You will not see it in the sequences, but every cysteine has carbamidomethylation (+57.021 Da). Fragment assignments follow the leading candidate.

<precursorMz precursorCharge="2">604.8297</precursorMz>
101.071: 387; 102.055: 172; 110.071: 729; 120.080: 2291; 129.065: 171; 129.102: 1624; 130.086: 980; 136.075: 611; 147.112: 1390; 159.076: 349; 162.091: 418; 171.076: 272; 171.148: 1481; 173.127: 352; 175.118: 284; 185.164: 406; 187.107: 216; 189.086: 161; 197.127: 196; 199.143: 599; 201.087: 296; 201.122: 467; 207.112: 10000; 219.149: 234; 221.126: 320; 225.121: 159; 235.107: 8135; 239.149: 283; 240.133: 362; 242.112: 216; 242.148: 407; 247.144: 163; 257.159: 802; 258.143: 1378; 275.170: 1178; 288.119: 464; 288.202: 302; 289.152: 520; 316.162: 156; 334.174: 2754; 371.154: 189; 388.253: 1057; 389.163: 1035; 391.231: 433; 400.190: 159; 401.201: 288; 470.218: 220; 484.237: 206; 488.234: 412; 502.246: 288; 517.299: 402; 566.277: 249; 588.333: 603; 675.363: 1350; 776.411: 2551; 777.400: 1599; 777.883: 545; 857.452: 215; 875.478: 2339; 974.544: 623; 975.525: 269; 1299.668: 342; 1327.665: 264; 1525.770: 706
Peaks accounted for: 147.112: y1 +K, 275.170: y2 +Q, 388.253: y3 +I, 517.299: y4 +E, 588.333: y5 +A, 675.363: y6 +S, 776.411: y7 +T, 875.478: y8 +V, 974.544: y9 +V, 235.107: b2 +SF, 334.174: b3 +V, 129.102: y1-H2O, 130.086: y1-NH3, 257.159: y2-H2O, 258.143: y2-NH3, 316.162: b3-H2O, 207.112: a2, 159.076: int(SA), 171.076: int(TS-H2O), 171.148: int(VV-CO), 173.127: int(VT-CO), 189.086: int(TS), 199.143: int(VV), 201.087: int(AE), 201.122: int(VT), 219.149: int(FV-CO), 242.148: int(IQ), 247.144: int(FV), 288.119: int(SAE), 389.163: int(TSAE), 401.201: int(SAEI), 101.071: imm. Q, 102.055: imm. E, 120.080: imm. F
Shortlist: {"SFVVTSAEIQK": 0.99}
Mods: none | Chemical formula: C54H89N13O18 | Calculated monoisotopic mass: 1207.6449 Da | Mass error: -0.0 ppm | Explained intensity: 81% | Cleavages seen: 9 of 10 | Neutral mass: 1207.645 Da

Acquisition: The protease here was trypsin. Spectra were acquired on Q Exactive. Fragment m/z values are singly charged equivalents where a charge could be assigned, and as recorded otherwise.